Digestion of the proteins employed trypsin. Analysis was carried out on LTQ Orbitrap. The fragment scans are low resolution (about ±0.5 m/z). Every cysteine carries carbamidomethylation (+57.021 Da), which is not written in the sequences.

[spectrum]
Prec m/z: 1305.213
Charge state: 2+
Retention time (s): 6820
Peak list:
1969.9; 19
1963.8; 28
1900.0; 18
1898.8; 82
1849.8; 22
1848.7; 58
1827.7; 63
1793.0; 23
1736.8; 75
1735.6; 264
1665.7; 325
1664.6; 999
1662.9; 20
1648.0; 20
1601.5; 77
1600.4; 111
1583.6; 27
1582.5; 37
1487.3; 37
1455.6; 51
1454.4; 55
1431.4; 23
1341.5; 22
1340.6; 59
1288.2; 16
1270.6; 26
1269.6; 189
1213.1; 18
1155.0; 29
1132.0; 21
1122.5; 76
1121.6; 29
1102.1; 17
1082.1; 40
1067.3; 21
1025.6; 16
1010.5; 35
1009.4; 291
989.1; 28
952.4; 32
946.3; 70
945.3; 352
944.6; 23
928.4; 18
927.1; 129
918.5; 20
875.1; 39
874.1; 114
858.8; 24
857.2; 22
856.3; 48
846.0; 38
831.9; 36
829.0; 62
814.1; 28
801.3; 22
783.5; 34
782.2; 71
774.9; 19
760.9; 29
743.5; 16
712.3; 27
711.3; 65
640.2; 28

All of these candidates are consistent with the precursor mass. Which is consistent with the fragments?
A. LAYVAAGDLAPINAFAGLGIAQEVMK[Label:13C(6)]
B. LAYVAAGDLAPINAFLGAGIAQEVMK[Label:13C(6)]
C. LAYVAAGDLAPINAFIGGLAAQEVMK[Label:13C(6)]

C, sequence LAYVAAGDLAPINAFIGGLAAQEVMK[Label:13C(6)]. Looking at matched b and y ions, we get 19 for A, 21 for B and 23 for C.

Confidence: 0.99
Peak identities:
640.2: y5
711.3: y6
712.3: y6 isotope
782.2: y7
856.3: b9-H2O
857.2: b9-H2O isotope
874.1: b9
875.1: b9 isotope
927.1: b10-H2O
945.3: b10
946.3: b10 isotope
952.4: y9
1009.4: y10
1010.5: y10 isotope
1082.1: y22++
1122.5: y11
1269.6: y12 or b13
1664.6: y16
1665.7: y16 isotope
1735.6: y17
1736.8: y17 isotope
1827.7: b19
1848.7: y18
1849.8: y18 isotope
1898.8: b20
1900.0: b20 isotope
1963.8: y19
1969.9: b21